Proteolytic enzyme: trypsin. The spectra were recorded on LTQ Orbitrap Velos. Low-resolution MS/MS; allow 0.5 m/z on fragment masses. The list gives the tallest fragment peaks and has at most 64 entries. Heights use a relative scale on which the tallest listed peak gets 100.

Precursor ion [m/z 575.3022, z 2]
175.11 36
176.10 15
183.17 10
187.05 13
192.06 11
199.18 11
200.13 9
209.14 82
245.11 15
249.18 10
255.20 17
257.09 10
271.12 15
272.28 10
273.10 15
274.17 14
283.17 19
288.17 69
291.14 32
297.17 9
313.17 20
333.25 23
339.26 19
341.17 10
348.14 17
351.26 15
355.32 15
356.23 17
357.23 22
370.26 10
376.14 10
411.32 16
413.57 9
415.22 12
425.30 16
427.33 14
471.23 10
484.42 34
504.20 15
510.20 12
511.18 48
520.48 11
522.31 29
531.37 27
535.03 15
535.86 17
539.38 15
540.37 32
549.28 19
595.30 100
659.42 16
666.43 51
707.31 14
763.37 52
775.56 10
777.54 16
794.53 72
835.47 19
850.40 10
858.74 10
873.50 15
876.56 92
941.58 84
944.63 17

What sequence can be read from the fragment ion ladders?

Neutral precursor mass: 1148.590 Da, from m/z 575.3022 at charge 2+.

y series, C-terminal end first, starting from the mass of water plus a proton (19.018):
y1 175.11: +156.09 = R
y3 411.32: +236.21 = possibly H + V (order not shown)
y5 595.30: +183.98 = possibly A + L/I, or P + S (order not shown)
y6 666.43: +71.13 = A
y7 794.53: +128.10 = K/Q
y8 941.58: +147.05 = F
MH+ minus the last y ion: 208.02 = possibly A + H (order not shown)

b-ion ladder, read starting at the N-terminus, from a single proton (1.007):
b2 209.14: +208.13 = possibly A + H (order not shown)
b3 356.23: +147.09 = F
b4 484.42: +128.19 = K/Q
b? 876.56: +392.14 = a stretch that the mass alone does not identify
MH+ less water exceeds the last b ion by 255.03, corresponding to possibly R + V (order not shown)

The complement of y 411.32 lies 137.28 from b 876.56: H
The complement of y 175.11 lies 98.93 from b 876.56: V

From these steps alone: [gap 208.13]F(K/Q)A[gap 183.98]HVR.

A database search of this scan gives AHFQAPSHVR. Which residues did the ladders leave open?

208.13 = AH (calculated 208.096)
183.98 = PS (calculated 184.085)
The peptide's calculated mass is 1148.584 Da.

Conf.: 99%
Labelled peaks: y1 (175.11) | b2 (209.14) | b3 (356.23) | y3 (411.32) | b4 (484.42) | y5 (595.30) | y6 (666.43) | y7 (794.53) | b8 (876.56) | y8 (941.58)